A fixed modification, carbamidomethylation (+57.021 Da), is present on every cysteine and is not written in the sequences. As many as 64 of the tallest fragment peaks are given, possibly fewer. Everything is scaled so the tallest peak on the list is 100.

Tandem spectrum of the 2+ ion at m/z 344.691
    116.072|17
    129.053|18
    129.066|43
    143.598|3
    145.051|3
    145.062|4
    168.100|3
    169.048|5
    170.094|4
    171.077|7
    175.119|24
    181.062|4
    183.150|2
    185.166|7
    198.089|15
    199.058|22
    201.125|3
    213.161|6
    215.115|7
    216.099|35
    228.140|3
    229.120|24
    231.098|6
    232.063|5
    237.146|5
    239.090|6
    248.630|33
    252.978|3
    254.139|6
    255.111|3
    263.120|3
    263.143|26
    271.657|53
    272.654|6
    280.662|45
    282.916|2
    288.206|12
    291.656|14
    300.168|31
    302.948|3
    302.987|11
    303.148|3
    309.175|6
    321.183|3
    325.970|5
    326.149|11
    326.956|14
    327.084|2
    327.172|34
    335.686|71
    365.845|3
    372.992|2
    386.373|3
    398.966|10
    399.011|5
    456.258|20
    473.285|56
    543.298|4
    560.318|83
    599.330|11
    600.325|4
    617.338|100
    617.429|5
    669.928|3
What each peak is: 175.119 is y1, 288.206 is y2, 473.285 is y4, 237.146 is y4++, 560.318 is y5, 280.662 is y5++, 617.338 is y6, 309.175 is y6++, 129.066 is b2, 216.099 is b3, 456.258 is y4-NH3, 271.657 is y5-H2O++, 599.330 is y6-H2O, 300.168 is y6-H2O++, 198.089 is b3-H2O, 326.149 is b4-H2O, 335.686 is prec-H2O++, 145.062 is int(GS)
Candidate peptides:
1) AGSQGLR, probable
Chemical formula: C27H49N11O10
Calculated monoisotopic mass: 687.3664 Da
Matched intensity: 63%
Bonds covered: 5 of 6
Protein match: Lysyl oxidase homolog 3 (LOXL3, P58215)
Location: 37-43
Species: Homo sapiens
Measured neutral mass: 687.367 Da

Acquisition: Biological source: Homo sapiens. The peptides result from digestion with trypsin. Fragmentation by HCD.